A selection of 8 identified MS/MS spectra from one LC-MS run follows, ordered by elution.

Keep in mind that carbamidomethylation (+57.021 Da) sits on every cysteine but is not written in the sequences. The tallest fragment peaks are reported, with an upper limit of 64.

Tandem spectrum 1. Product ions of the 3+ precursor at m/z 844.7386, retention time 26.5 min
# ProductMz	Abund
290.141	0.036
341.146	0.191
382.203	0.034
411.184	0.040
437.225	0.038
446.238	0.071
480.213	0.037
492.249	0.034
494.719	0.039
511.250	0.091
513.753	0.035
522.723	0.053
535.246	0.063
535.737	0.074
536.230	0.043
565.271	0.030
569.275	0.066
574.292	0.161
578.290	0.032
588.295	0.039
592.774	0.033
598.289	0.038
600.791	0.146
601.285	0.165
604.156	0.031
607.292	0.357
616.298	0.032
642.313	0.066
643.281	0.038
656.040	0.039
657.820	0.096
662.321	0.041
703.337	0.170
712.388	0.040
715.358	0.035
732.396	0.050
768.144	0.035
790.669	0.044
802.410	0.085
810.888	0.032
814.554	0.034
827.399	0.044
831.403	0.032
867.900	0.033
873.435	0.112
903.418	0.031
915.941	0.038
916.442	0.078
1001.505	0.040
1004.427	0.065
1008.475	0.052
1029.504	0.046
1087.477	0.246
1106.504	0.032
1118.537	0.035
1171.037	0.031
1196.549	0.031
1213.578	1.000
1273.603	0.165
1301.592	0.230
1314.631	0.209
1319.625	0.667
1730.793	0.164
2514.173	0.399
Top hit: KAM(+15.99)EQQNGTTLTPDQAVEQGVDR (probable, 90%)
Ion assignments:
1213.58	y(11)
1319.63	b(12)
607.29	y(11) 2+
1087.48	b(10)-H2O
1301.59	b(12)-H2O
1314.63	y(12)
341.15	int PDQ
703.34	y(6)
601.29	b(11)-NH3 2+
1730.79	b(16)
574.29	y(5)
600.79	b(11)-H2O 2+
873.44	y(8)
657.82	y(12) 2+
511.25	int PDQAV
802.41	y(7)
446.24	y(4)
1004.43	b(9)
1001.51	y(9)
437.23	y(8) 2+
598.29	y(11)-H2O 2+
290.14	y(2)
492.25	y(9)-H2O 2+
1196.55	y(11)-NH3
1171.04	b(22)-NH3 2+

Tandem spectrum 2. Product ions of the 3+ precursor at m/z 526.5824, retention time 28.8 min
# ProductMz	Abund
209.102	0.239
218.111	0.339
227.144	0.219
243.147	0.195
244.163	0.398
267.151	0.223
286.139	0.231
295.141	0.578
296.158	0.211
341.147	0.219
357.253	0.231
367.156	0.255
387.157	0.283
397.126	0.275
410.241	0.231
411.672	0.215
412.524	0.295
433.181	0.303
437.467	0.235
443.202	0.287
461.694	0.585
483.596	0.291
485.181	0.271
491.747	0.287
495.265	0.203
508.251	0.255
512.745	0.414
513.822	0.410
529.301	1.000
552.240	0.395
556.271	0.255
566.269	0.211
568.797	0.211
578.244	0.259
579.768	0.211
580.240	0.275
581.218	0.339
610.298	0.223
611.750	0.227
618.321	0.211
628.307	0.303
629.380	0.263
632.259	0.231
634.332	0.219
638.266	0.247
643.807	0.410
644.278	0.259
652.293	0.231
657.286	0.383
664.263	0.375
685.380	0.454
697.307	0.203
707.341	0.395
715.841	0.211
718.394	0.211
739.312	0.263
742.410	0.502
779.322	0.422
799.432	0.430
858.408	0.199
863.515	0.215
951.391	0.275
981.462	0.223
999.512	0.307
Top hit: FFM(+15.99)HEAGGGVGDLPK (secure, 99%)
Ion assignments:
529.30	y(5)
295.14	b(2)
742.41	y(8)
685.38	y(7)
799.43	y(9)
779.32	b(6)
244.16	y(2)
999.51	y(11)
491.75	y(11)-NH3 2+
485.18	int M(+15.99)HEA
286.14	int GDL
357.25	y(3)
267.15	a(2)
568.80	y(12) 2+
715.84	y(14) 2+

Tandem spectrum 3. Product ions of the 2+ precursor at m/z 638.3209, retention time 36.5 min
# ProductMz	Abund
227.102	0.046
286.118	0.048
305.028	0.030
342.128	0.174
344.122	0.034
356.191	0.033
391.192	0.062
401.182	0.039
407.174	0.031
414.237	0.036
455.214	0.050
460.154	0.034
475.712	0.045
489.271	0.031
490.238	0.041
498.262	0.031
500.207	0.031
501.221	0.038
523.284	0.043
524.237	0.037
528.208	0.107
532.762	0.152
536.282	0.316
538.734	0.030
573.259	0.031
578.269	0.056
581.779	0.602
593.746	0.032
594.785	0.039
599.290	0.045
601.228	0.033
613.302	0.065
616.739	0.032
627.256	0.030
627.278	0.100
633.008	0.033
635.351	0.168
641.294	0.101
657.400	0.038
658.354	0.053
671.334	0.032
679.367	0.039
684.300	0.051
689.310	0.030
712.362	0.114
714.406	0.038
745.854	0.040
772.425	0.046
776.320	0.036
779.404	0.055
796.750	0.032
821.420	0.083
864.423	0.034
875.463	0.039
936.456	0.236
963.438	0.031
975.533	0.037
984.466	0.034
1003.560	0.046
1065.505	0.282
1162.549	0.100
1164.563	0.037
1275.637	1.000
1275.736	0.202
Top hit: LPEDWVGGQFK (secure, 99%)
Ion assignments:
1275.64	prec
581.78	y(10) 2+
536.28	y(5)
1065.51	y(9)
936.46	y(8)
342.13	int PED
635.35	y(6)
528.21	int PEDW
641.29	b(5)
627.28	int PEDWV
1162.55	y(10)
684.30	int PEDWVG
455.21	b(4)
401.18	int DWV

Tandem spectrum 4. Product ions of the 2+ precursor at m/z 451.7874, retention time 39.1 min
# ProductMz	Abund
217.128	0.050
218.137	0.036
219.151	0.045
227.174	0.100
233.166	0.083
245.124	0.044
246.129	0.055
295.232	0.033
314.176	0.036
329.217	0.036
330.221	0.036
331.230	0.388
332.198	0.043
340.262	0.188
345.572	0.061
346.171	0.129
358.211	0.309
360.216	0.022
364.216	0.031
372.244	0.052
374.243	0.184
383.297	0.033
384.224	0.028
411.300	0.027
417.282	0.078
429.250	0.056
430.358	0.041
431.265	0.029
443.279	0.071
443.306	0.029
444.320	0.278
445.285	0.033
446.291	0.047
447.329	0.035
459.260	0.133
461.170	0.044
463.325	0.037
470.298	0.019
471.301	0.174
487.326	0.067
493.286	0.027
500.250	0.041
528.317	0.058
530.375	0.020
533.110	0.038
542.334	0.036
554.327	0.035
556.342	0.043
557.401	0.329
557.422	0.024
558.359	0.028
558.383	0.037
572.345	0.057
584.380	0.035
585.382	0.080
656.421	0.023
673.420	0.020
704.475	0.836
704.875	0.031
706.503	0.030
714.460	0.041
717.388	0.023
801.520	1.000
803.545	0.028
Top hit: TPFILLAK (secure, 99%)
Ion assignments:
801.52	y(7)
704.48	y(6)
331.23	y(3)
557.40	y(5)
358.21	int PFI
444.32	y(4)
340.26	int ILL
374.24	int FIL
459.26	b(4)
346.17	b(3)
227.17	int IL
443.28	prec-NH3 2+
487.33	int FILL
572.35	b(5)
554.33	b(5)-H2O
584.38	int PFILL
431.27	a(4)

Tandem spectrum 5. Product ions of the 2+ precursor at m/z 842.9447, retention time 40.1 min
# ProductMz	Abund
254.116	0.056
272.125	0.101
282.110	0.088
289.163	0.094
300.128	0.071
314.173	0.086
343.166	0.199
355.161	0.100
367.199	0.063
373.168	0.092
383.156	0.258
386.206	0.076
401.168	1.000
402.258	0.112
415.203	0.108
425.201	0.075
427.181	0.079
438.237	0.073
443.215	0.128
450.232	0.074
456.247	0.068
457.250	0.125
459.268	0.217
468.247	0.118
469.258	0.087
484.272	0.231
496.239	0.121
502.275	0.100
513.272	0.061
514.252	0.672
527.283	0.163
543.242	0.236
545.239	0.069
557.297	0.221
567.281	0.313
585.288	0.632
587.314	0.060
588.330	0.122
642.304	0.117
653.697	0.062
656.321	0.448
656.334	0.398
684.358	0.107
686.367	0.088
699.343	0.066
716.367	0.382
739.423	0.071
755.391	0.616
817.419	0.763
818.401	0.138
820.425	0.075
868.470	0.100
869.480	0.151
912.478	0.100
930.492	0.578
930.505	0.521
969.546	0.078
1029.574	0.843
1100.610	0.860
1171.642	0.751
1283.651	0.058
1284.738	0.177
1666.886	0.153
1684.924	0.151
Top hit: EAAEIAAVLTEQGLGGR (secure, 99%)
Ion assignments:
401.17	b(4)
1100.61	y(11)
1029.57	y(10)
817.42	y(8)
1171.64	y(12)
514.25	b(5)
585.29	b(6)
755.39	b(8)
930.51	y(9)
656.32	b(7)
716.37	y(7)
567.28	b(6)-H2O
383.16	b(4)-H2O
557.30	a(6)
459.27	y(5)
1284.74	y(13)
496.24	b(5)-H2O
272.13	b(3)
868.47	b(9)
912.48	y(9)-H2O
289.16	y(3)
314.17	int AEI
699.34	y(7)-NH3
1283.65	b(13)
254.12	b(3)-H2O

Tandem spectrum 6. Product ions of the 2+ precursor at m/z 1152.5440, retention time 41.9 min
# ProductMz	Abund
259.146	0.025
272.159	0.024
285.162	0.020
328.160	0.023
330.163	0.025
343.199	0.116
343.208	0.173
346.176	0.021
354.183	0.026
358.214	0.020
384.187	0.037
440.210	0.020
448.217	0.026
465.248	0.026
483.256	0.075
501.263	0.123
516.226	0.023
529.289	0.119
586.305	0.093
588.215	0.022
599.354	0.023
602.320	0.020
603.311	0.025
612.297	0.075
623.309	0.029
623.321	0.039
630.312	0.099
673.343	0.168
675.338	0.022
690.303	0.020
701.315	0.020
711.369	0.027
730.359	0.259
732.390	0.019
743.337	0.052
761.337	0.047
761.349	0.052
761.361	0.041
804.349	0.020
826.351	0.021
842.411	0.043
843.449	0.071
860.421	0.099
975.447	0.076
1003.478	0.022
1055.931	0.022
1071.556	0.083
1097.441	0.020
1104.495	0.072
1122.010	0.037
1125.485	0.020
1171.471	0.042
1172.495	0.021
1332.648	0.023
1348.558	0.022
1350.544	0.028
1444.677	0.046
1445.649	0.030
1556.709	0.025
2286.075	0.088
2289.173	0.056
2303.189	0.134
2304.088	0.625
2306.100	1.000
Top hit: ASAATVEMVDEEDLIGSGWPAR (secure, 99%)
Ion assignments:
2304.09	prec
730.36	y(7)
343.21	y(3)
673.34	y(6)
501.26	b(6)
529.29	y(4)
343.20	int AATV
860.42	b(9)
630.31	b(7)
586.31	y(5)
1071.56	y(10)
975.45	b(10)
483.26	b(6)-H2O
612.30	b(7)-H2O
1104.50	b(11)
843.45	y(8)
743.34	b(8)-H2O
761.35	b(8)
1444.68	y(13)
842.41	b(9)-H2O
384.19	b(5)-H2O
1556.71	b(15)-H2O
272.16	int ATV
1348.56	b(13)
602.32	a(7)

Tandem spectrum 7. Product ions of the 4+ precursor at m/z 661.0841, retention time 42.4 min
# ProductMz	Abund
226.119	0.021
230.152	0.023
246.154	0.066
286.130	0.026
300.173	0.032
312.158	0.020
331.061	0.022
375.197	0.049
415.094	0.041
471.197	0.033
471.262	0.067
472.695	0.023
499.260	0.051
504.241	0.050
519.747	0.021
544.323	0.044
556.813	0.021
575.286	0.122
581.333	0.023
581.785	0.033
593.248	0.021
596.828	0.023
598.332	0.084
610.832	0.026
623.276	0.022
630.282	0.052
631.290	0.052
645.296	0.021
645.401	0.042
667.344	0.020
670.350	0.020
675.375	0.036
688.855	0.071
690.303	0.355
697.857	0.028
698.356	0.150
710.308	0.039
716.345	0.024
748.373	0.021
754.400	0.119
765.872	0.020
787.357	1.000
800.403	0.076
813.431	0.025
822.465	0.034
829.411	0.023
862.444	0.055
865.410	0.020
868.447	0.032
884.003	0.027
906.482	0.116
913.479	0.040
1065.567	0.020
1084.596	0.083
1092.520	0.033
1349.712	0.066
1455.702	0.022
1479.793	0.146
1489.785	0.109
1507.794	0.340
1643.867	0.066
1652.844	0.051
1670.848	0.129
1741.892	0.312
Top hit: LTFHVSDIIGHSSLYALPDAEEAR (secure, 99%)
Ion assignments:
787.36	y(7)
690.30	y(6)
1507.79	b(14)
1741.89	b(16)
1479.79	a(14)
1670.85	b(15)
575.29	y(5)
754.40	b(14) 2+
1489.79	b(14)-H2O
598.33	b(5)
800.40	b(7)
688.86	b(13)-H2O 2+
246.15	y(2)
862.44	b(16)-H2O 2+
499.26	b(4)
1652.84	b(15)-H2O
504.24	y(4)
375.20	y(3)
913.48	b(8)
697.86	b(13) 2+
610.83	b(11) 2+
1065.57	b(10)-H2O
667.34	b(6)-H2O

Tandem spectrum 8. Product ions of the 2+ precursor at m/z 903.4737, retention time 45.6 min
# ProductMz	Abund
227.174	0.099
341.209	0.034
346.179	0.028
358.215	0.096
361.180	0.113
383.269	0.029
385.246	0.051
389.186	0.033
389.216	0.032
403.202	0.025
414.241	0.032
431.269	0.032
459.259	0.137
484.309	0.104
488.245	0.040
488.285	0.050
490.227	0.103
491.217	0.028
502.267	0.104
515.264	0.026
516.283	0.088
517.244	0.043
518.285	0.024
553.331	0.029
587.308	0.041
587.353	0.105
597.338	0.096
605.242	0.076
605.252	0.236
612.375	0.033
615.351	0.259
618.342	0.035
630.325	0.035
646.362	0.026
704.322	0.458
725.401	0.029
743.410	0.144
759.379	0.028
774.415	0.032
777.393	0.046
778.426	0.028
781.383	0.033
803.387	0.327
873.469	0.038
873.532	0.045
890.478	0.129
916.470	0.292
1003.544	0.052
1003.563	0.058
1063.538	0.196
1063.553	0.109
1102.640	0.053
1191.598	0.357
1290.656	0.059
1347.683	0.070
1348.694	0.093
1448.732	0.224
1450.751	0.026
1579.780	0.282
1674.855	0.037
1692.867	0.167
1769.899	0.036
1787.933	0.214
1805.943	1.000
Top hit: LLMTGVQFLVVDEADR (secure, 99%)
Ion assignments:
1805.94	prec
704.32	y(6)
1191.60	y(10)
803.39	y(7)
916.47	y(8)
1579.78	y(14)
615.35	b(6)
605.25	y(5)
1448.73	y(13)
1063.54	y(9)
1692.87	y(15)
743.41	b(7)
459.26	b(4)
890.48	b(8)
361.18	y(3)
587.35	a(6)
490.23	y(4)
227.17	b(2)
597.34	b(6)-H2O
358.22	b(3)
1348.69	y(12) 13C
516.28	b(5)
1347.68	y(12)
1290.66	y(11)
1003.56	b(9)
1102.64	b(10)
488.29	a(5)
1674.86	y(15)-H2O
389.19	int MTGV
781.38	y(14)-H2O 2+
431.27	a(4)
389.22	int QFL
725.40	b(7)-H2O
346.18	int LMT
403.20	int LMTG

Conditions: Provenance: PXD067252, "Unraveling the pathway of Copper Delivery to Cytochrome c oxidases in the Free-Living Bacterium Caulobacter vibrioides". Origin (species): Caulobacter vibrioides NA1000. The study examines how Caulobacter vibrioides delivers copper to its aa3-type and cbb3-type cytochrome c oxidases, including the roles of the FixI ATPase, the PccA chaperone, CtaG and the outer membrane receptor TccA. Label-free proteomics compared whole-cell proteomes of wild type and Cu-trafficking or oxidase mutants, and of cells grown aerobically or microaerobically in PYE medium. Sample conditions: strain: NA1000; material: whole cells. Proteins were digested with trypsin. MS used: timsTOF Pro.